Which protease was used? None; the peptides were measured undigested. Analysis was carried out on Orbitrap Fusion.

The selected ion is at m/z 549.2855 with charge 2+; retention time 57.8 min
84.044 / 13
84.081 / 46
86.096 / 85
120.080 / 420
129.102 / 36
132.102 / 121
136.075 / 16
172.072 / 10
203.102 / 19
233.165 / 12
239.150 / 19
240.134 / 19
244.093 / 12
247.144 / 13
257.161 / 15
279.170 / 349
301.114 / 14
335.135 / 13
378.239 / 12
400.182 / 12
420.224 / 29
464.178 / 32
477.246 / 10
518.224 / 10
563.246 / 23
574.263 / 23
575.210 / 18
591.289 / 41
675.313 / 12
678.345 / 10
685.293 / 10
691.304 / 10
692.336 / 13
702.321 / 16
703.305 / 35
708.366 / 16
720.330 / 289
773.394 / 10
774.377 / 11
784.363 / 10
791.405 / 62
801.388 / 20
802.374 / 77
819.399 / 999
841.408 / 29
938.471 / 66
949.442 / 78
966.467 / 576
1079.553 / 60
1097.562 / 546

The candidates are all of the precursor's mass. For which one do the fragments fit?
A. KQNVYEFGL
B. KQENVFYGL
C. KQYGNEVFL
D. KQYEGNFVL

Answer: C (KQYGNEVFL). Match counts for b and y ions: 4 for A, 4 for B, 12 for C and 8 for D.

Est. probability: 0.99
Identified fragments:
- immonium E-H2O, 84.04
- immonium K-NH3, 84.08
- immonium L/I, 86.10
- immonium F, 120.08
- y1+, 132.10
- immonium Y, 136.08
- int GN, 172.07
- b2-H2O+, 239.15
- b2-NH3+, 240.13
- int NE, 244.09
- int VF, 247.14
- b2+, 257.16
- y2+, 279.17
- int GNE, 301.11
- int YGN, 335.14
- y3+, 378.24
- int GNEV, 400.18
- b3+, 420.22
- int YGNE, 464.18
- b4+, 477.25
- b5-NH3+, 574.26
- b5+, 591.29
- y6+, 678.35
- a6+, 692.34
- b6-H2O+, 702.32
- b6-NH3+, 703.31
- b6+, 720.33
- a7+, 791.41
- b7-H2O+, 801.39
- b7-NH3+, 802.37
- b7+, 819.40
- y7+, 841.41
- a8+, 938.47
- b8-NH3+, 949.44
- b8+, 966.47
- precursor+, 1097.56